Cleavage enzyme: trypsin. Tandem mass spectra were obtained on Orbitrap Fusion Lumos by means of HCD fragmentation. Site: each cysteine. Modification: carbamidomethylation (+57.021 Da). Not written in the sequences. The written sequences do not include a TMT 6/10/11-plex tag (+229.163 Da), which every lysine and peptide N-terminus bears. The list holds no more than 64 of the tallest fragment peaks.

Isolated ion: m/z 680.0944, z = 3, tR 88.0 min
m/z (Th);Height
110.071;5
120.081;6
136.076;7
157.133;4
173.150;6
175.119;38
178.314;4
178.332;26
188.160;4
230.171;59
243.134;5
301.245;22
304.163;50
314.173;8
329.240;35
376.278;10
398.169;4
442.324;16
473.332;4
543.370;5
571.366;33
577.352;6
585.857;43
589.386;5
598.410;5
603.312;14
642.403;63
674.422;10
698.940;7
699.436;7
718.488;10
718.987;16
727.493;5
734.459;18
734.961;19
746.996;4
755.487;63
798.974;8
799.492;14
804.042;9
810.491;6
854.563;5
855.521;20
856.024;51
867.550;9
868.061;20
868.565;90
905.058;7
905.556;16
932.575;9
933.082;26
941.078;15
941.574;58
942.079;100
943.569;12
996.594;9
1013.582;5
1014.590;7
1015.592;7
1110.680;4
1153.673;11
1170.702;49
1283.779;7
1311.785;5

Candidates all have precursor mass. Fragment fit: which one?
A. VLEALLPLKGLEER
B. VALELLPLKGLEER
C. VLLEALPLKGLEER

It is A, VLEALLPLKGLEER. Ion matches (b and y): 20 for A, 16 for B and 17 for C.

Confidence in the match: 0.99
Identified fragments: y1 (175.119), tag ion (230.171), int LE (243.134), a1 (301.245), y2 (304.163), int LEA (314.173), b1 (329.240), b2 (442.324), a3 (543.370), b3 (571.366), y8^2+ (585.857), y5 (603.312), b4 (642.403), parent-NH3^3+ (674.422), y10^2+ (698.940), y10^2+ iso1 (699.436), b9^2+ (718.488), b9^2+ iso1 (718.987), a5 (727.493), y11^2+ (734.459), y11^2+ iso1 (734.961), b10^2+ (746.996), b5 (755.487), y12^2+ (798.974), y13^2+ (855.521), int PLKGLE (867.550), b12^2+ (868.061), b6 (868.565), b13^2+ (932.575), y8-NH3 (1153.673), y8 (1170.702), y9 (1283.779)